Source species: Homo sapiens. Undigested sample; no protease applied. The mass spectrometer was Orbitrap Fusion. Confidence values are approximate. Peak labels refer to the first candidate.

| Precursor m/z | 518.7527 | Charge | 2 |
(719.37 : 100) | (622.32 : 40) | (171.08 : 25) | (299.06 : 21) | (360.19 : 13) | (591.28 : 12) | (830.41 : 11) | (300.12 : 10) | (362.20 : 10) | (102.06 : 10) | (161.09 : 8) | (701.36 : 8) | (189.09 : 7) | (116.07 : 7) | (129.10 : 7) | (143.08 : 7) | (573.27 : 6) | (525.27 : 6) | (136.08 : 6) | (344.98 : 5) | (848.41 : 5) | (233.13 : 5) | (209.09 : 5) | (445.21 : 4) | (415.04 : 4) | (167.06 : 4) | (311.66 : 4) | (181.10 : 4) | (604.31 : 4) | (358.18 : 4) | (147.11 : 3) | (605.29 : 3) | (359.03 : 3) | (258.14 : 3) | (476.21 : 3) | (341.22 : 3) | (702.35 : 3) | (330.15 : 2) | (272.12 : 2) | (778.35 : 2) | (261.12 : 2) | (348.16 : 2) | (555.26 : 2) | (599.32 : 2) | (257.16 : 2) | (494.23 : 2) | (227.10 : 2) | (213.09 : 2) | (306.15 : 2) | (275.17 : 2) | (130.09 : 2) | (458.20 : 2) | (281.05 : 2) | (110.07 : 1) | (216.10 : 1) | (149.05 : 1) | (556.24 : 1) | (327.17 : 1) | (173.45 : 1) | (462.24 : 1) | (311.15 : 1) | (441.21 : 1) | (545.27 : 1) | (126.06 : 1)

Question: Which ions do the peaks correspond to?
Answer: 147.11 = y1 +K; 275.17 = y2 +Q; 362.20 = y3 +S; 525.27 = y4 +Y; 622.32 = y5 +P; 311.66 = y5++; 719.37 = y6 +P; 360.19 = y6++; 848.41 = y7 +E; 189.09 = b2 +ST; 129.10 = y1-H2O; 130.09 = y1-NH3; 257.16 = y2-H2O; 258.14 = y2-NH3; 604.31 = y5-H2O; 605.29 = y5-NH3; 701.36 = y6-H2O; 702.35 = y6-NH3; 830.41 = y7-H2O; 171.08 = b2-H2O; 300.12 = b3-H2O; 494.23 = b5-H2O; 161.09 = a2; 209.09 = int(EP-H2O); 216.10 = int(SQ); 227.10 = int(EP); 233.13 = int(PY-CO); 261.12 = int(PY); 330.15 = int(PYS-H2O); 348.16 = int(PYS); 358.18 = int(PPY); 445.21 = int(PPYS); 476.21 = int(PYSQ); 573.27 = int(PPYSQ); 102.06 = immonium E; 136.08 = immonium Y

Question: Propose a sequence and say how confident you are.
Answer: STEPPYSQK, very strong

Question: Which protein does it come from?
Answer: Elongation factor 1-alpha 1 (EEF1A1, P68104), residues 157 to 165; the same sequence is also encoded elsewhere (other genes: 1).

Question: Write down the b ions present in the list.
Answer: b2.

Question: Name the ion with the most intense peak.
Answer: m/z 719.37 corresponds to y6, i.e. the last 6 residues (PPYSQK), charge 1+.

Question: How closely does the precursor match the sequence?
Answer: A theoretical m/z of 518.7509 puts the error at +3.4 ppm.